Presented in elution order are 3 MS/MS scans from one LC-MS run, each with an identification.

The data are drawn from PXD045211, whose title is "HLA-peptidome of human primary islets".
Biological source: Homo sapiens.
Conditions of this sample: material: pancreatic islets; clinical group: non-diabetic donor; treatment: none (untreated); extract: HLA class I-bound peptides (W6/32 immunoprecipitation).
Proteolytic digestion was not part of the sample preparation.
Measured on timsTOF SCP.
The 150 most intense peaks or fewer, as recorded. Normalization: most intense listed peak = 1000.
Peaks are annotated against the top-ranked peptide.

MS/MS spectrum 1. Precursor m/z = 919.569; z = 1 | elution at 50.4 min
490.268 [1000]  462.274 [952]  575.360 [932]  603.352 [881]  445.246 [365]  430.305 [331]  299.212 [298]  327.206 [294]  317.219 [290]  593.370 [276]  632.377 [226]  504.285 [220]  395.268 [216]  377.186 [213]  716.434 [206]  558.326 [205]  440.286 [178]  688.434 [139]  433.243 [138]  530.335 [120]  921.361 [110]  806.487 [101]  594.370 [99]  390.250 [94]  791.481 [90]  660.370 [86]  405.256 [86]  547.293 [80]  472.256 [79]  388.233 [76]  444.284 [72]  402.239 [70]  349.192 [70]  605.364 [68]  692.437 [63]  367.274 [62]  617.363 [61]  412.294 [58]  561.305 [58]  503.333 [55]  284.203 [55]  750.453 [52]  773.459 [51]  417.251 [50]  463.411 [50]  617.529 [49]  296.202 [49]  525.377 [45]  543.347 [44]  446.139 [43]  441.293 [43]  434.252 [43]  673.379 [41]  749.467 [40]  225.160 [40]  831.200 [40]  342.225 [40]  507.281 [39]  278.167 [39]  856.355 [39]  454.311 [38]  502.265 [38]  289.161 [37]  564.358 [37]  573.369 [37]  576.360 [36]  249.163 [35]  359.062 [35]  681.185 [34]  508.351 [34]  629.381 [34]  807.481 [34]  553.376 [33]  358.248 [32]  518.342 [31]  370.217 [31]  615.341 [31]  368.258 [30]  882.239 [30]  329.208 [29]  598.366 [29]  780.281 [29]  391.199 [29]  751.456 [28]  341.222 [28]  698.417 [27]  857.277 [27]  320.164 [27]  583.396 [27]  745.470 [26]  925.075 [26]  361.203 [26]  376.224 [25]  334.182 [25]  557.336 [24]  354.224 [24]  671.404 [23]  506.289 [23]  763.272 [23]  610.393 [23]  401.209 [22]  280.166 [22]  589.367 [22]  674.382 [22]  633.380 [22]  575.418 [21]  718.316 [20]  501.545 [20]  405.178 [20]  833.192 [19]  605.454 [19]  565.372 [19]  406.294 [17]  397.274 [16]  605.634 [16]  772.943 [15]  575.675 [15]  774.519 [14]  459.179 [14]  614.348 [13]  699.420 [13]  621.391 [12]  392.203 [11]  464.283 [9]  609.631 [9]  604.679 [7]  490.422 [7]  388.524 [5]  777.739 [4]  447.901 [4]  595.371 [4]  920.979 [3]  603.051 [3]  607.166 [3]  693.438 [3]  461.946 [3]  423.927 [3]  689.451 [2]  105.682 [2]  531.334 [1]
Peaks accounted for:
m/z 317.219: y3
m/z 430.305: y4
m/z 593.370: y5
m/z 692.437: y6
m/z 749.467: y7
m/z 806.487: y8
m/z 327.206: b4
m/z 490.268: b5
m/z 603.352: b6
m/z 716.434: b7
m/z 773.459: b8
m/z 299.212: y3-H2O
m/z 412.294: y4-H2O
m/z 472.256: b5-H2O
m/z 698.417: b7-H2O
m/z 462.274: a5
m/z 575.360: a6
m/z 688.434: a7
m/z 745.470: a8
m/z 284.203: internal-ILG
m/z 320.164: internal-GVY
m/z 376.224: internal-VYI
m/z 377.186: internal-GGVY
m/z 433.243: internal-GVYI
m/z 434.252: internal-GVYI iso1
m/z 576.360: a6 iso1
m/z 594.370: y5 iso1
m/z 595.371: y5 iso2
m/z 693.438: y6 iso1
m/z 699.420: b7-H2O iso1
m/z 807.481: y8 iso1
Proposed peptide: LGGVYILGK
Est. probability: 99%
Alternative assignments: none found
Residues whose order the peaks leave open: none

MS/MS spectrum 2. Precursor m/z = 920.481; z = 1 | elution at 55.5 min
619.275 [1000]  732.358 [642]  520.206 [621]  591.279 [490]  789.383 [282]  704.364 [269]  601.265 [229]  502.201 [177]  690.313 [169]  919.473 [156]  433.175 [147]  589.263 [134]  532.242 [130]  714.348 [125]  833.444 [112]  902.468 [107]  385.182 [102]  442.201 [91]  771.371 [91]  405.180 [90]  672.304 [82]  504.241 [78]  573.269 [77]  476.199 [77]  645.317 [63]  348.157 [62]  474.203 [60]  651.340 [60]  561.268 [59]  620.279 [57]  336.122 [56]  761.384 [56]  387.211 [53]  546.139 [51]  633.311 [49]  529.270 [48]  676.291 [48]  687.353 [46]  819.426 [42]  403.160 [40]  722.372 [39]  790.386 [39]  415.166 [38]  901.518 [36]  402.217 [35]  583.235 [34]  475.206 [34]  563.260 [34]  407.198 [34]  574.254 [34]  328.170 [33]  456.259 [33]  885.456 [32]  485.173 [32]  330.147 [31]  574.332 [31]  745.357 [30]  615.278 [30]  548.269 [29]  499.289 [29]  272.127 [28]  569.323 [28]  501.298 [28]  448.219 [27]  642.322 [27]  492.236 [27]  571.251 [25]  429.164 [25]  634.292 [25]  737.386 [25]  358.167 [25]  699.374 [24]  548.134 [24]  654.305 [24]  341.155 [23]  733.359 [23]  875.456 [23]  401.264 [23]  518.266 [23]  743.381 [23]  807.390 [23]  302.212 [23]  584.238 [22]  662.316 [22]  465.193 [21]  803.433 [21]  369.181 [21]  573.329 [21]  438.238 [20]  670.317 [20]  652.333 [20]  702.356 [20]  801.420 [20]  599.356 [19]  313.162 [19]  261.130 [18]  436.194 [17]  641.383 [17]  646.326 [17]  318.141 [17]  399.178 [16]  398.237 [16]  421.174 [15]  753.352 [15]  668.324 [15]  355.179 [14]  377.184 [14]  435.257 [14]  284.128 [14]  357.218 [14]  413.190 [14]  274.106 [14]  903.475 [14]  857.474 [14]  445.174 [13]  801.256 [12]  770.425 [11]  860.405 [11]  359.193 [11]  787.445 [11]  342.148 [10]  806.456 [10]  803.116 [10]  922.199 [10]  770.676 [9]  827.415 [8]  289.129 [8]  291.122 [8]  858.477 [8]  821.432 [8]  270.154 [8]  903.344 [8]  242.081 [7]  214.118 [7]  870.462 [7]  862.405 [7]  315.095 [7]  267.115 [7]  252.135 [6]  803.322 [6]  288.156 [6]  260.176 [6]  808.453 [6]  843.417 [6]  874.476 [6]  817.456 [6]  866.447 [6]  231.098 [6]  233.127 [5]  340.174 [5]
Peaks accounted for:
m/z 302.212: y3
m/z 573.329: y6
m/z 833.444: y8
m/z 348.157: b3
m/z 405.180: b4
m/z 520.206: b5
m/z 619.275: b6
m/z 732.358: b7
m/z 789.383: b8
m/z 502.201: b5-H2O
m/z 601.265: b6-H2O
m/z 714.348: b7-H2O
m/z 771.371: b8-H2O
m/z 377.184: a4
m/z 591.279: a6
m/z 704.364: a7
m/z 761.384: a8
m/z 902.468: precursor-H2O
m/z 272.127: internal-GDV
m/z 318.141: internal-PYG
m/z 336.122: internal-YGD
m/z 433.175: internal-PYGD
m/z 532.242: internal-PYGDV
m/z 620.279: b6 iso1
m/z 733.359: b7 iso1
m/z 790.386: b8 iso1
m/z 903.475: precursor-H2O iso1
Proposed peptide: SPYGDVIGL
Est. probability: 99%
Alternative assignments: none found
Residues whose order the peaks leave open: P2-Y3
Probably mixed in: TPADGFTVL (1+), giving b5 442.201, b6 589.263, y6 651.340, b7 690.313, y7 722.372, y8 819.426

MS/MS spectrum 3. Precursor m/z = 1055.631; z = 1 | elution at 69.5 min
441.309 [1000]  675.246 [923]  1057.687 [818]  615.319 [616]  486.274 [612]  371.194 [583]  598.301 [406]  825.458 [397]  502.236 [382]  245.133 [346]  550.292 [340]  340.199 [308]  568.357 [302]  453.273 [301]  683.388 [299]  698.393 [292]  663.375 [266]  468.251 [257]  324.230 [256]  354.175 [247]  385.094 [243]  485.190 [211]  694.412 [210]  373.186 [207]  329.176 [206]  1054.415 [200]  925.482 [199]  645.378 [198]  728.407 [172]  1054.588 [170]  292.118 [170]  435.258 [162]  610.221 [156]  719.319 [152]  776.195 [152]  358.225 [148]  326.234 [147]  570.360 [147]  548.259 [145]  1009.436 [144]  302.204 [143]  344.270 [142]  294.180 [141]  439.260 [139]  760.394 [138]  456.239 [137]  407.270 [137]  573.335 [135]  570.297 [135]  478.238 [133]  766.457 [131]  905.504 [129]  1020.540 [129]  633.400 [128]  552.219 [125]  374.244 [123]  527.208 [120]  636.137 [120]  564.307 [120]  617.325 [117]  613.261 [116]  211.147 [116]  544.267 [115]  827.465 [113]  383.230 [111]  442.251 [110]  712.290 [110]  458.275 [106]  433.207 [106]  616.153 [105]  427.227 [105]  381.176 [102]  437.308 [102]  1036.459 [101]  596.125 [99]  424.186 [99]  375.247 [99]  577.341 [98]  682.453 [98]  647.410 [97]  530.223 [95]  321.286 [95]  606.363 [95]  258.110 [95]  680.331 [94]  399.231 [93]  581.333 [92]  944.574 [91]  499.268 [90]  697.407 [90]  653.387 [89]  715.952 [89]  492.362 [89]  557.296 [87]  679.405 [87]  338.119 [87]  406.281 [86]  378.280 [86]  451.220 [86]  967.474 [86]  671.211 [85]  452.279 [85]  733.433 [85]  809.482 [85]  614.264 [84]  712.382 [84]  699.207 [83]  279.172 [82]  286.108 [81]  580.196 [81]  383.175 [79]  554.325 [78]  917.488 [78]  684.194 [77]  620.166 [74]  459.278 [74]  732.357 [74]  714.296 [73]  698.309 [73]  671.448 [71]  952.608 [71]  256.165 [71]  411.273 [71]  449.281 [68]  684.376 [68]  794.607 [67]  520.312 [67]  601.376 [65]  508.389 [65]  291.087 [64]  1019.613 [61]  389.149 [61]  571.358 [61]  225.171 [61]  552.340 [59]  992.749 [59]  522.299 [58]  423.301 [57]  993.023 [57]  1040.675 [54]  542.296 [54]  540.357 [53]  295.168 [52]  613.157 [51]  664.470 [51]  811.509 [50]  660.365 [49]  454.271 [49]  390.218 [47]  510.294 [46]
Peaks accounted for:
m/z 441.309: y4
m/z 570.360: y5
m/z 811.509: y7
m/z 245.133: b2
m/z 358.225: b3
m/z 486.274: b4
m/z 615.319: b5
m/z 712.382: b6
m/z 825.458: b7
m/z 423.301: y4-H2O
m/z 552.340: y5-H2O
m/z 598.301: b5-NH3
m/z 458.275: a4
m/z 684.376: a6
m/z 324.230: internal-PLL
m/z 371.194: internal-LQE
m/z 373.186: internal-MLQ
m/z 453.273: internal-EPLL
m/z 468.251: internal-LQEP
m/z 502.236: internal-MLQE
m/z 454.271: internal-EPLL iso1
m/z 571.358: y5 iso1
Proposed peptide: LMLQEPLLV
Est. probability: 99%
Alternative assignments: none found
Residues whose order the peaks leave open: L1-M2, L8-V9